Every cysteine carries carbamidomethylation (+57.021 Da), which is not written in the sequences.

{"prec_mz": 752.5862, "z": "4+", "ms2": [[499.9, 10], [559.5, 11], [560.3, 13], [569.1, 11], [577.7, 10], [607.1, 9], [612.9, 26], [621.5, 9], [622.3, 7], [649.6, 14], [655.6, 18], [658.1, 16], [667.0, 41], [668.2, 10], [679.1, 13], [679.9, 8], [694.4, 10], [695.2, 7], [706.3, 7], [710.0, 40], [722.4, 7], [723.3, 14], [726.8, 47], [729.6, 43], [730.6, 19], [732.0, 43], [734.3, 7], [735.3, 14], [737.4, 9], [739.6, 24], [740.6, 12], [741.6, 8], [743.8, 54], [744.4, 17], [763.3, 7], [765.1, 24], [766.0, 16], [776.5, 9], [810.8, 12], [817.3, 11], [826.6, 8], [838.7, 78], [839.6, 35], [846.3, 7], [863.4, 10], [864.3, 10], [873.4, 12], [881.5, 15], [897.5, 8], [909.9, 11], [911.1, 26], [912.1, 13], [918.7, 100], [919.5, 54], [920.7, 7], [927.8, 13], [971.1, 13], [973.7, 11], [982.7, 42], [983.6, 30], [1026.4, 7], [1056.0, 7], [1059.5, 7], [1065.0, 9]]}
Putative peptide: MQNADYGTYQCFATNDYGTSLSKPFK (prob. 90%)
Mods: only the fixed ones; Molecular formula: C132H191N33O44S2; Calculated monoisotopic mass: 3006.3164 Da; Error: -0.2 ppm; Share of listed intensity explained: 39%; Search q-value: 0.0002; Observed mass: 3006.316 Da
What each peak is: 560.3: b5, 679.1: y12(2+), 706.3: b6-17, 710.0: y18(3+), 723.3: b6, 729.6: y13(2+), 743.8: y19(3+), 763.3: b7-17, 765.1: y14(2+), 826.6: b14(2+), 838.7: y15(2+), 863.4: b8-18, 881.5: b8, 918.7: y16(2+), 982.7: y17(2+), 1026.4: b9-18

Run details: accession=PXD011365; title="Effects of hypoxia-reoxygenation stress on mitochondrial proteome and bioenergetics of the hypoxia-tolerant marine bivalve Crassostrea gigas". Source species: Magallana gigas. Recorded for this sample: material: gill mitochondria; extract: phosphoprotein-enriched mitochondrial proteins. Digestion was done with trypsin. Fragments were measured at unit resolution, so match them within 0.5 m/z.